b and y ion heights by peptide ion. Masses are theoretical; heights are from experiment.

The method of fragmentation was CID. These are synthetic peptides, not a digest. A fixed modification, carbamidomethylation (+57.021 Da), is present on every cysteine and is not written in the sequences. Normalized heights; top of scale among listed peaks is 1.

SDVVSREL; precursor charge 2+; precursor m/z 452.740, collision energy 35
(132.102 0.02) y1
(203.066 0.22) b2
(252.642 0.02) y4++
(261.145 0.04) y2
(302.135 0.54) b3
(322.672 0.02) b6++
(351.711 0.19) y6++
(387.193 0.09) b7++
(401.203 0.47) b4
(409.224 0.01) y7++
(417.246 0.12) y3
(488.235 0.06) b5
(504.278 1.00) y4
(603.346 0.92) y5
(644.336 0.13) b6
(702.414 0.33) y6
(773.379 0.17) b7

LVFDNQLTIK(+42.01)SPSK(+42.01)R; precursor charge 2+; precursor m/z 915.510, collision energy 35
(345.224 0.01) y2
(432.257 0.02) y3
(475.255 0.02) b4
(529.309 0.47) y4
(589.298 0.02) b5
(616.341 1.00) y5
(699.885 0.06) b12++
(717.357 0.06) b6
(743.401 0.01) b13++
(786.447 0.78) y6
(809.433 0.14) y13++
(828.454 0.02) b14++
(830.441 0.12) b7
(858.968 0.01) y14++
(899.531 0.27) y7
(931.488 0.04) b8
(1000.579 0.39) y8
(1044.572 0.18) b9
(1113.663 0.17) y9
(1214.678 0.32) b10
(1241.721 0.05) y10
(1301.710 0.18) b11
(1355.764 0.05) y11
(1470.791 0.02) y12
(1617.859 0.01) y13
(1655.900 0.03) b14

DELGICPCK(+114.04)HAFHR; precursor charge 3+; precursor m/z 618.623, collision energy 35
(245.077 0.20) b2
(312.178 0.02) y2
(358.161 0.06) b3
(415.182 0.11) b4
(459.246 0.02) y3
(528.266 0.06) b5
(530.283 0.03) y4
(535.259 0.02) y7++
(583.785 0.34) y8++
(662.792 0.01) b10++
(663.801 0.62) y9++
(667.342 0.01) y5
(688.297 0.02) b6
(698.311 0.01) b11++
(720.343 0.19) y10++
(748.854 1.00) y11++
(805.396 0.44) y12++
(840.375 0.02) b13++

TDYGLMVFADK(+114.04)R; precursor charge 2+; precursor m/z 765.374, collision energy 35
(380.145 0.02) b3
(417.257 0.54) y2
(425.233 0.02) y6++
(437.167 0.04) b4
(490.753 0.05) y7++
(532.284 0.37) y3
(547.295 0.03) y8++
(550.251 0.15) b5
(575.805 0.05) y9++
(603.321 0.46) y4
(657.337 0.42) y10++
(678.319 0.06) b11++
(681.291 0.23) b6
(714.851 0.06) y11++
(750.389 1.00) y5
(780.360 0.19) b7
(849.458 0.51) y6
(927.428 0.19) b8
(980.498 0.50) y7
(998.465 0.10) b9
(1093.582 0.07) y8
(1113.492 0.15) b10
(1150.604 0.11) y9
(1313.667 0.01) y10
(1355.630 0.04) b11

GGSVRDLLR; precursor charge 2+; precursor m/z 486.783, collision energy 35
(175.119 0.31) y1
(202.082 0.02) b3
(288.203 0.05) y2
(336.711 0.02) y5++
(386.245 0.10) y6++
(399.727 0.01) b8++
(401.287 0.99) y3
(429.761 0.04) y7++
(457.252 0.10) b5
(458.272 0.12) y8++
(516.314 0.17) y4
(572.279 1.00) b6
(685.363 0.16) b7
(771.484 0.04) y6
(798.447 0.65) b8

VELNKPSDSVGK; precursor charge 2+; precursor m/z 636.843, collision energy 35
(204.134 0.05) y2
(229.118 0.14) b2
(303.203 0.01) y3
(342.202 0.04) b3
(390.235 0.24) y4
(409.224 0.03) y8++
(456.245 0.07) b4
(466.246 0.07) y9++
(485.746 0.02) b9++
(505.262 0.05) y5
(522.788 0.59) y10++
(563.791 0.01) b11++
(584.340 0.06) b5
(587.309 0.17) y11++
(592.294 0.05) y6
(689.346 1.00) y7
(817.441 0.18) y8
(883.452 0.23) b8
(931.484 0.18) y9
(970.484 0.03) b9
(1044.568 0.13) y10
(1069.552 0.11) b10
(1126.574 0.05) b11